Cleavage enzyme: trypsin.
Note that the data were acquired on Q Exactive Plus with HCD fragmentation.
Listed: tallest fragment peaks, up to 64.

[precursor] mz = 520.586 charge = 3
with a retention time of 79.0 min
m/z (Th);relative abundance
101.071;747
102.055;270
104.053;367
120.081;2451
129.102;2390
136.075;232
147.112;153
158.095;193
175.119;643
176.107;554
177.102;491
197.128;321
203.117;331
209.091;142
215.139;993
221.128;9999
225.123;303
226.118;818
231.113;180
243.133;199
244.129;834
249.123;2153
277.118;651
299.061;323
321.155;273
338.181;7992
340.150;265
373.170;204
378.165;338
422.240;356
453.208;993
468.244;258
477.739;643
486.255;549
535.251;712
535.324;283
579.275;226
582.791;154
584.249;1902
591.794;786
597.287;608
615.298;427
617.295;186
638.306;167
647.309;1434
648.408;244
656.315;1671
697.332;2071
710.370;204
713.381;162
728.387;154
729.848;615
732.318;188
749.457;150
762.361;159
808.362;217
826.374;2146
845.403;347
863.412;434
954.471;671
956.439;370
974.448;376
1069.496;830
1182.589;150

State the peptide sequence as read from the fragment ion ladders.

Taking the precursor at m/z 520.586 with its charge of 3+, we get a neutral mass of 1558.736 Da.

y series from the C-terminal end, starting value H2O + H+ (19.018):
y1 175.119: +156.101 = R
y2 338.181: +163.062 = Y
y3 453.208: +115.027 = D
y4 584.249: +131.041 = M
y5 697.332: +113.083 = L/I
y6 826.374: +129.042 = E
y7 954.471: +128.097 = K
y8 1069.496: +115.025 = D
y9 1182.589: +113.093 = L/I
Spacing between the final y ion and MH+: 377.15 = a gap that this step does not resolve

b ladder (N-terminus first), start = proton (1.007):
b2 249.123: +248.116 = possibly F + T (order not shown)
b3 378.165: +129.042 = E
b? 863.412: +485.247 = a gap that this step does not resolve

Sequence with mass gaps: (248.116 Da)ELDKELMDYR. Mass does not tell L from I, so L stands for either.

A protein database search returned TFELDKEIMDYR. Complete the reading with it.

248.116: TF, 248.116 by calculation
The whole peptide comes to 1558.734 Da, against 1558.736 measured.

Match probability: 99%
Fragment ions:
175.119,y1
338.181,y2
453.208,y3
584.249,y4
697.332,y5
826.374,y6
954.471,y7
477.739,y7²⁺
1069.496,y8
535.251,y8²⁺
1182.589,y9
591.794,y9²⁺
656.315,y10²⁺
729.848,y11²⁺
249.123,b2
378.165,b3
863.412,b7
158.095,y1-NH3
321.155,y2-NH3
808.362,y6-H2O
582.791,y9-H2O²⁺
647.309,y10-H2O²⁺
231.113,b2-H2O
845.403,b7-H2O
221.128,a2
215.139,internal-EL-CO
225.123,internal-EL-H2O
243.133,internal-EL
244.129,internal-DK
277.118,internal-FE
373.170,internal-DKE
486.255,internal-ELDK
102.055,Imm-E
104.053,Imm-M
120.081,Imm-F
136.075,Imm-Y
Likely interfering peptide: IKNEIDPTLIAGFK (3+), giving y1 147.112, y4 422.240, y5 535.324, y6 648.408, b6 713.381, y7 749.457